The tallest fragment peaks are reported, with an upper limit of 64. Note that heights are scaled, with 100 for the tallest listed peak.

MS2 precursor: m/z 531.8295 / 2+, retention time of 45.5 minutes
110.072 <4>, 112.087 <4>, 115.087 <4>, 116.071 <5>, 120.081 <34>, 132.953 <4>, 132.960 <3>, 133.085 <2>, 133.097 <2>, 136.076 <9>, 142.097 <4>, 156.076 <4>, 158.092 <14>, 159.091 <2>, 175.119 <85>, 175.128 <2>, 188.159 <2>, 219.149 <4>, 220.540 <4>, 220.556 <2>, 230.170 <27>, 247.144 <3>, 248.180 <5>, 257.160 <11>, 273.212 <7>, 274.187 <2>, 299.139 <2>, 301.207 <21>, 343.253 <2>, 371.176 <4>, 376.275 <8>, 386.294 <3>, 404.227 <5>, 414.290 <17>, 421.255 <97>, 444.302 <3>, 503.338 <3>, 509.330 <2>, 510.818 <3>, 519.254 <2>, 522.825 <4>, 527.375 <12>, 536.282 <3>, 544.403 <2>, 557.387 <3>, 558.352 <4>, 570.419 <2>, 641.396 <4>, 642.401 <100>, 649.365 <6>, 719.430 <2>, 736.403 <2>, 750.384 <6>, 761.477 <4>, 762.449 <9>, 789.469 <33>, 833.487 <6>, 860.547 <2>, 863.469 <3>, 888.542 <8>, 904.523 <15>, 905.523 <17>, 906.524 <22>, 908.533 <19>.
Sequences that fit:
1. (tmt)-AILDFVR (0.99)
PTMs: a TMT 6/10/11-plex tag on the N-terminus
Formula: C47[13C]4H84N11[15N]O12
Theoretical neutral mass: 1061.6436 Da
Mass error: +0.8 ppm
Matched intensity: 73%
Backbone bonds with an ion: 6 of 6
Neutral mass: 1061.644 Da
Order not shown by the fragments: none
Matched peaks: 642.401 is b(4); 421.255 is y(3); 175.119 is y(1); 120.081 is Imm-F; 789.469 is b(5); 230.170 is whole tag; 301.207 is b(1); 414.290 is b(2); 158.092 is y(1)-NH3; 527.375 is b(3); 257.160 is y(2)-NH3; 762.449 is y(6); 888.542 is b(6); 273.212 is a(1); 649.365 is y(5); 404.227 is y(3)-NH3; 761.477 is a(5); 219.149 is int(FV-CO); 112.087 is Imm-R-NH3; 522.825 is parent-H2O^2; 386.294 is a(2); 536.282 is y(4); 247.144 is int(FV); 274.187 is y(2); 519.254 is y(4)-NH3; 860.547 is a(6)

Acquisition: Origin (species): Oceanidesulfovibrio marinus. Protein cleavage by trypsin. The measurements used Q Exactive Plus as the mass spectrometer and HCD for fragmentation.